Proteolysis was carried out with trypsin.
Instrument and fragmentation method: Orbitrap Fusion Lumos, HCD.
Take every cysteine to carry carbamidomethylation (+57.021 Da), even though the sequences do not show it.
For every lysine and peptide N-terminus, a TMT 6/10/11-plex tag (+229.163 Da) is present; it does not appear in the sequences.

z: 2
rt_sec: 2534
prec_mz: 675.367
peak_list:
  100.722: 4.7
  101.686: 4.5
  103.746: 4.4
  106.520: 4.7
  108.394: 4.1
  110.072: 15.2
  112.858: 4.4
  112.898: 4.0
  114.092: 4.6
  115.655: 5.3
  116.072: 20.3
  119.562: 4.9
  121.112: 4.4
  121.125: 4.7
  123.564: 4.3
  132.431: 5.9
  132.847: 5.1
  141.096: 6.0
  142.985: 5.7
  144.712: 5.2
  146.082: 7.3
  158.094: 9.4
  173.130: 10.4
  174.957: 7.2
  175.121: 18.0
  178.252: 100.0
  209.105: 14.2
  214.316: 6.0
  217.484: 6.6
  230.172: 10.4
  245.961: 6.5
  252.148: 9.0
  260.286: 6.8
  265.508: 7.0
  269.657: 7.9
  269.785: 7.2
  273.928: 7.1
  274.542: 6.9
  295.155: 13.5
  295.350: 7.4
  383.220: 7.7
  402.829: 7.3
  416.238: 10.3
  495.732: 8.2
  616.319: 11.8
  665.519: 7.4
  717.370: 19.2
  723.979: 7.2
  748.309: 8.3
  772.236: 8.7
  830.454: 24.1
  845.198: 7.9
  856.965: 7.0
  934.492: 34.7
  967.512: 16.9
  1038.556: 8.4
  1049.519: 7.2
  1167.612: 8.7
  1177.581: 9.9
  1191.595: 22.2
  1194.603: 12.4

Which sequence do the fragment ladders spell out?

The precursor m/z of 675.367 at charge 2+ translates to a neutral mass of 1348.719 Da.

y ladder, starting at 19.018 for water plus a proton, read from the C-terminus:
y1 175.121: +156.103 = R
y3 383.220: +208.099 = possibly A + H (order not shown)
y(n) 934.492: +551.272 = a gap that this step does not resolve
y(n) 1049.519: +115.027 = D
Remainder from the last y ion to MH+: 300.21 = A with the terminal +229.16

Take a proton (1.007) as the start and read the b series from the N-terminus:
b(n) 416.238: +415.231 = possibly W, or A + D, or E + G, after taking off the terminal +229.16 (order not shown)
b(n) 616.319: +200.081 = possibly A + E (order not shown)
b(n) 717.370: +101.051 = T
b(n) 830.454: +113.084 = L/I
b(n) 967.512: +137.058 = H
b(n) 1038.556: +71.044 = A
Remaining mass between the last b ion and MH+ - H2O: 293.16 = possibly H + R (order not shown)

From b 1038.556, y 175.121 and the neutral mass: 137.06 = H

Combined: AD{200.081}TLHAHR. These steps give only the mass of each gap. Any L could be I.

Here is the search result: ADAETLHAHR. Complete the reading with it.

AE weighs 200.080, for the gap of 200.081.
Its calculated mass is 1348.705 Da, and the precursor gives 1348.719.

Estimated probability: 99%
Peaks accounted for: y8 934.492; b6 830.454; b5 717.370; y1 175.121; b7 967.512; immonium H 110.072; y2-NH3 295.155; b4 616.319; cleaved tag 230.172; b2 416.238; y1-NH3 158.094; b8 1038.556; y3 383.220; y9 1049.519